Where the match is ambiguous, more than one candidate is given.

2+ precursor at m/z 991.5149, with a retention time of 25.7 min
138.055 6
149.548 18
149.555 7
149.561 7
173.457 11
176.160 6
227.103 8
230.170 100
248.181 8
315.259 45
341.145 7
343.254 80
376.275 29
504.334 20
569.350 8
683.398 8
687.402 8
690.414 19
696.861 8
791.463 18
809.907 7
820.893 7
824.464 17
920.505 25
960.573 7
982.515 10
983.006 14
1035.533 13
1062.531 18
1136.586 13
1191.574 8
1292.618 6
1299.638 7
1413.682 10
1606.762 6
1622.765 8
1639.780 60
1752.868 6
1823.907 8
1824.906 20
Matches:
  [TMT6plex]-LPENYTDETWQK[TMT6plex] (0.99)
Modifications: a TMT 6/10/11-plex tag on the N-terminus and a TMT 6/10/11-plex tag on K12
Formula: C84[13C]8H138N18[15N]2O28
Calculated mass: 1981.0199 Da
Precursor error: -2.3 ppm
Matched intensity: 78%
Backbone bonds with an ion: 10 of 11
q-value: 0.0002
Protein match: Cullin-4B (CUL4B, Q13620)
Organism: Homo sapiens
Order taken from the database: P2-E3
Interpreted peaks:
138.055 6 ?
149.548 18 ?
149.555 7 ?
149.561 7 ?
173.457 11 ?
176.160 6 ?
227.103 8 int PE
230.170 100 whole tag
248.181 8 ?
315.259 45 a1
341.145 7 int PEN
343.254 80 b1
376.275 29 y1
504.334 20 y2
569.350 8 b3
683.398 8 b4
687.402 8 ?
690.414 19 y3
696.861 8 ?
791.463 18 y4
809.907 7 ?
820.893 7 ?
824.464 17 ?
920.505 25 y5
960.573 7 ?
982.515 10 p-H2O^2
983.006 14 p-NH3^2
1035.533 13 y6
1062.531 18 b7
1136.586 13 y7
1191.574 8 b8
1292.618 6 b9
1299.638 7 y8
1413.682 10 y9
1606.762 6 b11
1622.765 8 y11-NH3
1639.780 60 y11
1752.868 6 ?
1823.907 8 ?
1824.906 20 ?

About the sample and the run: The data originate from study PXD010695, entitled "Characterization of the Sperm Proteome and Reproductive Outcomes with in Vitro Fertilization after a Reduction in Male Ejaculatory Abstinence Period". The sample originates from Homo sapiens. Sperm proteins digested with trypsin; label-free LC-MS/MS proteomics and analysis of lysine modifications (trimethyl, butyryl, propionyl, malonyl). The peptides come from proteins digested with trypsin. The instrument in this experiment was Orbitrap Fusion; ions were fragmented by HCD.